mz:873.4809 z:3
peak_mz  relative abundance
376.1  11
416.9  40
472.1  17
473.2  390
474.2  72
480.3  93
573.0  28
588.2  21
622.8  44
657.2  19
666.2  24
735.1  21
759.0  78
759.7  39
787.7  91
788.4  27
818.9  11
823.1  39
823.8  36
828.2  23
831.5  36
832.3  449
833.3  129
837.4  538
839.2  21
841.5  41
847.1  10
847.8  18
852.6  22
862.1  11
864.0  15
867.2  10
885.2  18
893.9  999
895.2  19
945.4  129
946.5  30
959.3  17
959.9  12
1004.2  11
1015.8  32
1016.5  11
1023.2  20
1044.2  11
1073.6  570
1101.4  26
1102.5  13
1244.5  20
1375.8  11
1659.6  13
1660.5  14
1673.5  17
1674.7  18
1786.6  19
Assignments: y2 473.2, y3 588.2, y4 735.1, y5 832.3, y5^2 416.9, y6 945.4, y8 1101.4, b5^2 480.3, b8^2 622.8, b9^2 666.2, b11^2 759.7, b12^2 787.7, b13^2 837.4, b14^2 893.9, b16^2 1015.8, b17^2 1073.6, b13-18^2 828.2, y2 isotope 474.2, y5 isotope 833.3, y6 isotope 946.5, y8 isotope 1102.5
ID: (+229.16)-K(+229.16)AGEDGEVSGEGVLPFDPK(+229.16)
Conf.: 99%
Molecular formula: C108[13C]12H191N24[15N]3O37 | Theoretical neutral mass: 2617.4208 Da | Error: +0.0 ppm | Matched intensity: 85% | Protein: Activating signal cointegrator 1 complex subunit 3 (Ascc3, E9PZJ8) | Protein's organism: Mus musculus | Neutral mass: 2617.421 Da | Stretches of unproven order: K1-D5, G6-V8, G10-E11, P18-K19

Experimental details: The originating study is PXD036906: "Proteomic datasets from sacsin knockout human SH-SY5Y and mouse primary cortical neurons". The sample was sourced from Mus musculus. Peptides were produced with trypsin as the protease. Note that fragmentation was by CID. Fragment m/z values are accurate only to about 0.5.